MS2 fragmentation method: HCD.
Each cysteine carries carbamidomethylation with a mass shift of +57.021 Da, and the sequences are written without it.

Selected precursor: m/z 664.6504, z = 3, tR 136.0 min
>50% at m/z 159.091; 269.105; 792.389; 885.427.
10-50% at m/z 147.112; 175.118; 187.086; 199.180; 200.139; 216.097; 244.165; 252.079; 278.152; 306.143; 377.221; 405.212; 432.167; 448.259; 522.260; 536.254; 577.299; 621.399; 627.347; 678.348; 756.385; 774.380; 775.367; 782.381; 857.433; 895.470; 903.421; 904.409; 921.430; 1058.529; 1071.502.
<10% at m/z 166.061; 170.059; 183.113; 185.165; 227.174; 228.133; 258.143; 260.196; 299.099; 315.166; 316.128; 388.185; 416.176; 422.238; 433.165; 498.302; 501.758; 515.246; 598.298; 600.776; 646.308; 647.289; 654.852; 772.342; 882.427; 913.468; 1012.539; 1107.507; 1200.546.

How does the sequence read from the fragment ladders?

The precursor is at m/z 664.6504, its charge is 3+, and its neutral mass is 1990.929 Da.

The y ladder begins at 19.018 (water plus a proton) and is read from the C-terminus:
y1 147.112: +128.094 = K
y2 278.152: +131.040 = M
y3 377.221: +99.069 = V
y4 448.259: +71.038 = A
y5 577.299: +129.040 = E
y6 678.348: +101.049 = T
y7 792.389: +114.041 = N
y8 921.430: +129.041 = E
y9 1107.507: +186.077 = W
Interval from the last y ion to the full peptide (MH+): 884.43 = residues left unassigned

b series, read from the N-terminus, beginning at a proton (1.007):
b2 227.174: +226.167 = maybe L/I + L/I
b4 498.302: +271.128 = a gap that fits D + R (order open)
b5 627.347: +129.045 = E
b6 756.385: +129.038 = E
b7 885.427: +129.042 = E
b8 1071.502: +186.075 = W
b9 1200.546: +129.044 = E

From these steps alone: (226.167 Da)(271.128 Da)EEEWENTEAVMK.

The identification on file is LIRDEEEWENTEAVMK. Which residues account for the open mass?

LI accounts for the 226.167 gap (calc. 226.168).
RD accounts for the 271.128 gap (calc. 271.128).
Peptide mass: 1990.931 Da (calculated).

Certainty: 99%
Peak identities:
y(1): 147.112
imm. W: 159.091
a(2): 199.180
internal-NT: 216.097
b(2): 227.174
y(2): 278.152
internal-EW: 316.128
y(3): 377.221
y(7)-NH3++: 388.185
internal-NTEA: 416.176
y(4): 448.259
b(4): 498.302
b(8)++: 536.254
y(5): 577.299
b(9)++: 600.776
b(5): 627.347
y(6): 678.348
b(6): 756.385
y(7)-H2O: 774.380
y(7)-NH3: 775.367
y(7): 792.389
a(7): 857.433
b(7): 885.427
y(8)-H2O: 903.421
y(8)-NH3: 904.409
y(8): 921.430
b(8): 1071.502
y(9): 1107.507
b(9): 1200.546